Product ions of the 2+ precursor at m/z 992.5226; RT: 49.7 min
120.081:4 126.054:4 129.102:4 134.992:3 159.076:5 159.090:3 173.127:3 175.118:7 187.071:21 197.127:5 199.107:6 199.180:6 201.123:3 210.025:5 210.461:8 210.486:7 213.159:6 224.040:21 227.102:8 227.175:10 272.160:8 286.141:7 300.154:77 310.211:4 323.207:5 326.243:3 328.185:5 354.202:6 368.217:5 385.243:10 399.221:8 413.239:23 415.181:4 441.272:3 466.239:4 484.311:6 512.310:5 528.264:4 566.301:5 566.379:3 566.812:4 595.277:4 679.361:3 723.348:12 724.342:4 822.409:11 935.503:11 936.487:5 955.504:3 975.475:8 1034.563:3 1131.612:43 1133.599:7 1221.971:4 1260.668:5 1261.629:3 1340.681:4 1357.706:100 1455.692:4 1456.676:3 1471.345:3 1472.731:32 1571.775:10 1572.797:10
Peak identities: 175.118 = y(1)+; 466.239 = y(3)+; 595.277 = y(4)+; 723.348 = y(5)+; 822.409 = y(6)+; 935.503 = y(7)+; 1034.563 = y(8)+; 1131.612 = y(9)+; 1260.668 = y(10)+; 1357.706 = y(11)+; 679.361 = y(11)++; 1472.731 = y(12)+; 187.071 = b(2)+; 300.154 = b(3)+; 413.239 = b(4)+; 512.310 = b(5)+; 1340.681 = y(11)-NH3+; 1455.692 = y(12)-NH3+; 955.504 = y(16)-NH3++; 159.076 = a(2)+; 272.160 = a(3)+; 385.243 = a(4)+; 484.311 = a(5)+; 197.127 = PV internal; 199.107 = PE-CO internal; 199.180 = LL-CO internal; 213.159 = LV internal; 227.102 = PE internal; 227.175 = LL internal; 310.211 = PVL internal; 326.243 = LLV internal; 328.185 = LVD internal; 441.272 = LLVD internal
Proposed peptide: GELLVDPEPVLVQEYQR
ID confidence: 99%
Calculated mass: 1983.0313 Da | Intensity explained: 73% | Bond coverage: 14 of 16 | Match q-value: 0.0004 | Residues the ladder does not order: G1-E2, Y15-Q16

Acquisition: Protein digestion was performed with trypsin. The spectra were recorded on Q Exactive HF.